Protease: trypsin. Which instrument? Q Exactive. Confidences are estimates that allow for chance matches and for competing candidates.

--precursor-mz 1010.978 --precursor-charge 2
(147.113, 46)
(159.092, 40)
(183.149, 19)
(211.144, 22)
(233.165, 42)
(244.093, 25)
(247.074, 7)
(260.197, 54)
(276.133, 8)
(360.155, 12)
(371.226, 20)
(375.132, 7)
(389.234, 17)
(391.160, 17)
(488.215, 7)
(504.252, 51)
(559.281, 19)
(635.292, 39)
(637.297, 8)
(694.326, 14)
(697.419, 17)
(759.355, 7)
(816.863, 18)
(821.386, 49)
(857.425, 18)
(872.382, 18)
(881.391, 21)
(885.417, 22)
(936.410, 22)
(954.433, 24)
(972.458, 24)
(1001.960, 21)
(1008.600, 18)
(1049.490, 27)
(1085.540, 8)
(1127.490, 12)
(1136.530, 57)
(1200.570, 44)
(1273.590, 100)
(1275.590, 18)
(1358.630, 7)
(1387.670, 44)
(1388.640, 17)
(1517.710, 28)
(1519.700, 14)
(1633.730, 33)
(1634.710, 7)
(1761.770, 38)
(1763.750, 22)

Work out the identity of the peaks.
147.113: y1 +K
260.197: y2 +I
389.234: y3 +E
821.386: y6 +WMD
936.410: y7 +D
1049.490: y8 +I
1136.530: y9 +S
1273.590: y10 +H
637.297: y10²⁺
954.433: y15²⁺
504.252: b4
635.292: b5 +M
885.417: b7 +LH
972.458: b8 +S
1085.540: b9 +I
1200.570: b10 +D
1517.710: b12 +WM
759.355: b12²⁺
816.863: b13²⁺ +D
1761.770: b14 +E
881.391: b14²⁺
371.226: y3-H2O
872.382: b14-H2O²⁺
233.165: a2
1001.960: precursor-H2O²⁺
244.093: QD internal
247.074: DM internal
276.133: FQ internal
375.132: QDM internal
391.160: FQD internal
488.215: QDML internal
159.092: W immonium

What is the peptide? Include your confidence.
LFQDMLHSIDWMDEIK
Est. probability: 0.99
Alternative assignments: nothing close